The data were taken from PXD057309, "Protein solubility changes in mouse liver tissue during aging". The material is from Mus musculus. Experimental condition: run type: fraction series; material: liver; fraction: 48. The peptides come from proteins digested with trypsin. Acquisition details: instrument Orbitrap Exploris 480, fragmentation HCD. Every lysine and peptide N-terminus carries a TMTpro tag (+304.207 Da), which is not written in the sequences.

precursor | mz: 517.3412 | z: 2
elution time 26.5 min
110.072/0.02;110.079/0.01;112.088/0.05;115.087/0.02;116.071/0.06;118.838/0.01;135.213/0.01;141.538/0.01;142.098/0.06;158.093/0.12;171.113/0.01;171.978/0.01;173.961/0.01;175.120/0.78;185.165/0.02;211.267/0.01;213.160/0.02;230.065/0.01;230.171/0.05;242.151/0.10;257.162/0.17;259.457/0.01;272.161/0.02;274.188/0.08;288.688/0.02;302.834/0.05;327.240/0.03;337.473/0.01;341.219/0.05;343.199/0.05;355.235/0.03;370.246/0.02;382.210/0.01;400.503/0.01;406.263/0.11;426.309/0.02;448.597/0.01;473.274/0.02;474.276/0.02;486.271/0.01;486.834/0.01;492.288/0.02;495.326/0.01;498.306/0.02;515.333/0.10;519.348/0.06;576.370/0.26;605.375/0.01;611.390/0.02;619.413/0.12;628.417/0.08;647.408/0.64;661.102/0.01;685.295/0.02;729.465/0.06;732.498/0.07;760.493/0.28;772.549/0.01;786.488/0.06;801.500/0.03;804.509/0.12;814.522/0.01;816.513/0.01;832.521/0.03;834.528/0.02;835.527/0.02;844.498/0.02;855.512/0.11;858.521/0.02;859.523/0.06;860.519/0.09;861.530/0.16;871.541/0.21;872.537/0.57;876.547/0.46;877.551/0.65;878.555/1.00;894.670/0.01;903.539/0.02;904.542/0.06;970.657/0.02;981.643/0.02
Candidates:
1. TLGAIVR | 99%
Formula: C40[13C]7H85N11[15N]2O12 | Matched intensity: 41% | Backbone bonds with an ion: 6 of 6 | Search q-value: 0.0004 | Stretches of unproven order: none
Interpreted peaks: y1 175.120 | b4 647.408 | b5 760.493 | b3 576.370 | y2-NH3 257.162 | y1-NH3 158.093 | a4 619.413 | b1 406.263 | internal LGA 242.151 | y5 515.333 | y6 628.417 | y2 274.188 | a5 732.498 | b2 519.348 | internal GAIV 341.219 | imm(R-NH3) 112.088 | internal LGAI 355.235 | y3-NH3 370.246 | y6-NH3 611.390 | y5-NH3 498.306